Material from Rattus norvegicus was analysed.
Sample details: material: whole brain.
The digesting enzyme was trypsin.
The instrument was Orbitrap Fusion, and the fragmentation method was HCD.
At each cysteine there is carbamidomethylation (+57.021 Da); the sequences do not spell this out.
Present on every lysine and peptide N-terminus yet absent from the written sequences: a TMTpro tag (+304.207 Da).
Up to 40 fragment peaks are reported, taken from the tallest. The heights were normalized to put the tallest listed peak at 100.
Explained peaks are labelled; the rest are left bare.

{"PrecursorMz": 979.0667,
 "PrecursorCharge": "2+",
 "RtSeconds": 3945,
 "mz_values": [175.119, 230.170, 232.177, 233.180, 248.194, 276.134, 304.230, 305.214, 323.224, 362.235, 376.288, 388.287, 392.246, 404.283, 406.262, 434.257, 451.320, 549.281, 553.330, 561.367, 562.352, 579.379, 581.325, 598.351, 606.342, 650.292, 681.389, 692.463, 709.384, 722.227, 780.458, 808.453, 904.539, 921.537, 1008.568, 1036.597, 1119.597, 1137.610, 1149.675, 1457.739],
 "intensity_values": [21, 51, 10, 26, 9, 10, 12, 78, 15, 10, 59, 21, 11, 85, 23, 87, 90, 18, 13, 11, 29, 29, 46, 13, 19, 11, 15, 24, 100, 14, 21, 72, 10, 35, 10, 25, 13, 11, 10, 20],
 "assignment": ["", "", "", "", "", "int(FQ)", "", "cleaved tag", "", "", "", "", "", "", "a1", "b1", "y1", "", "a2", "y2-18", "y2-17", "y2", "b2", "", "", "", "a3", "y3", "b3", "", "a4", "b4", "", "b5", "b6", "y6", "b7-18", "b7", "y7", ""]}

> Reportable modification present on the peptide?
Modifications to report: none.

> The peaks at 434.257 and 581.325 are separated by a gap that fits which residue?
That is a gap of 147.068, so it matches phenylalanine (F) (residue mass 147.068).

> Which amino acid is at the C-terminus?
The residue is lysine (K).

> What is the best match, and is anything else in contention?
1. EFQVISEQLQK (99%)

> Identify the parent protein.
Vasculin (Gpbp1, A6I5M9), residues 434 to 444.

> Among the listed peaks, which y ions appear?
y1, y2, y3, y6 and y7.

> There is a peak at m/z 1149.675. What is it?
That's y7 at m/z 1149.675, in other words the last 7 residues (ISEQLQK), charge 1+.